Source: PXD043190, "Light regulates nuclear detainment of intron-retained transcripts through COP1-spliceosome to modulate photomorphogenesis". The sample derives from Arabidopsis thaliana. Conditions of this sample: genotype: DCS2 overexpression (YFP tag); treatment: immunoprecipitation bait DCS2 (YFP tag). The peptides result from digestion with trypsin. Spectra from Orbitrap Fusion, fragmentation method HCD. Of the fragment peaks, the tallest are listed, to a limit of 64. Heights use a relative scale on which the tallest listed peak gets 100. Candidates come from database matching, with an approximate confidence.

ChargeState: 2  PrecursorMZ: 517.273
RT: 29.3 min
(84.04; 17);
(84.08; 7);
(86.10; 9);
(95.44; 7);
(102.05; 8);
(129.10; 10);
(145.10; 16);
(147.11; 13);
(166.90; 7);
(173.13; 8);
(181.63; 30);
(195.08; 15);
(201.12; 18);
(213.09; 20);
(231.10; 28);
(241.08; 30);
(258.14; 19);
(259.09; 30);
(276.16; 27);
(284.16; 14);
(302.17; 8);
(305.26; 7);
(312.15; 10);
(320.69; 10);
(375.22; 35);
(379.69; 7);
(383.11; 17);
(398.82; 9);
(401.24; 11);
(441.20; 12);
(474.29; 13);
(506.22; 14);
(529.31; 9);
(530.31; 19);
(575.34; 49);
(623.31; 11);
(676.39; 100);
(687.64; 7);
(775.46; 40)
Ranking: {"EEVTTVVEK": "very strong, 99%"}
PTMs: none | Chemical formula: C44H76N10O18 | Calculated mass: 1032.5339 Da | Share of listed intensity explained: 69% | Bonds covered: 7 of 8 | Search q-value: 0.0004 | Observed mass: 1032.531 Da
Marked peaks: {"147.11": "y1", "276.16": "y2", "375.22": "y3", "474.29": "y4", "575.34": "y5", "676.39": "y6", "775.46": "y7", "259.09": "b2", "129.10": "y1-H2O", "258.14": "y2-H2O", "241.08": "b2-H2O", "441.20": "b4-H2O", "102.05": "a1", "231.10": "a2", "173.13": "internal VT-CO", "201.12": "internal VT", "284.16": "internal VTT-H2O", "302.17": "internal VTT", "401.24": "internal VTTV", "84.04": "imm E-H2O", "84.08": "imm K-NH3"}